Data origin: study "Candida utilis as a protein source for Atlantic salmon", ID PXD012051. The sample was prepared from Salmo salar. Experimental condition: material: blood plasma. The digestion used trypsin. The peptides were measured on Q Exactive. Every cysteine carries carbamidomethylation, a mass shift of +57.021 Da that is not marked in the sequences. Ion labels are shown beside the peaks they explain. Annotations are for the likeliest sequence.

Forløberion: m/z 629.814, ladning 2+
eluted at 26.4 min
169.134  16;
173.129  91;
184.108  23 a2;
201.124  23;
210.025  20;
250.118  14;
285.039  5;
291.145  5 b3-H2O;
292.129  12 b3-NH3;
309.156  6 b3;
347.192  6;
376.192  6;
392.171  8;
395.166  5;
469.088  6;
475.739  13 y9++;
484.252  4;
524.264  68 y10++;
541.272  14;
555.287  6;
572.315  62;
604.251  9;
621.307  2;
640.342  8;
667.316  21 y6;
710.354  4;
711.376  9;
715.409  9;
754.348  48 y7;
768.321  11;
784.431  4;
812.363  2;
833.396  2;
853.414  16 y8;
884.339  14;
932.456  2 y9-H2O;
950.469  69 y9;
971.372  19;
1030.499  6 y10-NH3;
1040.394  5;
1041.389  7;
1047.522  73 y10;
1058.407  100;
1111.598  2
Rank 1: NPPPVSGGSQYR (0.90)
Theoretical neutral mass: 1257.6102 Da
Bonds covered: 5 of 11
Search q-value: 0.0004
Species: Salmo salar
Specificity: one end was not made by the enzyme
Order not fixed by the main ion series: N1-P2, G7-R12